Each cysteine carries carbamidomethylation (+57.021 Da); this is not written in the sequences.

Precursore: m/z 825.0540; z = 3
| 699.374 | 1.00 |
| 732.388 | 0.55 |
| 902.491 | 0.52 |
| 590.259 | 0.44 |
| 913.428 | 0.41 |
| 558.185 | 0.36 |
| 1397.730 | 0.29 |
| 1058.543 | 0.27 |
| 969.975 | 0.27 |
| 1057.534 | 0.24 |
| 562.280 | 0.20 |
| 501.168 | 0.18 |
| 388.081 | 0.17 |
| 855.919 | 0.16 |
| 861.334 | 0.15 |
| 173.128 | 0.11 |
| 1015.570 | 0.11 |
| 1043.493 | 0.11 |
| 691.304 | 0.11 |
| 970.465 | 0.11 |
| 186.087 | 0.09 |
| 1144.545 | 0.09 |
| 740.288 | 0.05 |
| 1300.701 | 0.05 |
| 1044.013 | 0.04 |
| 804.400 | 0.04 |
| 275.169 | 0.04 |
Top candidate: ANSDFIDSLYQSALDRTADDAGK
Confidence: fairly high, 90%
Next best: none
PTMs: none
Molecular formula: C104H161N29O41
Explained intensity: 19%
Backbone bonds with an ion: 6 of 22
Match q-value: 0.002
Protein: DUF4214 domain-containing protein (PP_1794, Q88LY2)
Position in protein: 418-440
Protein's organism: Pseudomonas putida
Observed mass: 2472.140 Da
What each peak is:
275.169 → y3
855.919 → y16^2+
913.428 → y17^2+
969.975 → y18^2+
1043.493 → y19^2+
1144.545 → y21^2+
186.087 → b2

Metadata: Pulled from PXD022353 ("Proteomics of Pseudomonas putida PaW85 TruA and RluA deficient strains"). organism=Pseudomonas putida KT2440. Conditions of this sample: strain: PaW85 (KT2440 isogenic); material: whole cells; genotype: truA deletion; medium: M9 glucose + casamino acids; time: mid-log phase. The proteins had been digested by trypsin. Note that the instrument was LTQ Orbitrap XL.